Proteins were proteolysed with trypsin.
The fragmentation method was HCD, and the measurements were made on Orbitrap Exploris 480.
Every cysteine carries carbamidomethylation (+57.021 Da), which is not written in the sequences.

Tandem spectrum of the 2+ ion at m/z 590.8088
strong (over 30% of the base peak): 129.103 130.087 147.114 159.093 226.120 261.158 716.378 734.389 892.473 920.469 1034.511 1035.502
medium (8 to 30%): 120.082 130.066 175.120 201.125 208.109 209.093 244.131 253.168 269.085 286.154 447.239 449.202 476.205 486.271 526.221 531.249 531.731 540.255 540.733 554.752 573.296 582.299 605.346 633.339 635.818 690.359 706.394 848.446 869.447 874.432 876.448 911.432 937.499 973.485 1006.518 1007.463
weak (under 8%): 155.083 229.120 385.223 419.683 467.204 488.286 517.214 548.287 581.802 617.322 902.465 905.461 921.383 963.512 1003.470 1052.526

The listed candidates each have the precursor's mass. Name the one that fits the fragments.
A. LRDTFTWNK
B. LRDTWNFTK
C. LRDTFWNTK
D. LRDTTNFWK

Option A. How many b and y ions does each candidate match? 11 for A, 5 for B, 7 for C and 5 for D.

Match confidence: very strong
Matched peaks: y1 (147.114), y2 (261.158), y3 (447.239), y4 (548.287), y7 (911.432), b3 (385.223), b4 (486.271), b5 (633.339), b6 (734.389), b7 (920.469), b8 (1034.511), y1-H2O (129.103), y1-NH3 (130.087), y2-NH3 (244.131), b2-NH3 (253.168), b6-H2O (716.378), b7-H2O (902.465), a5 (605.346), a6 (706.394), a7 (892.473), a8 (1006.518), prec-NH3²⁺ (582.299), F immonium (120.082), W immonium (159.093)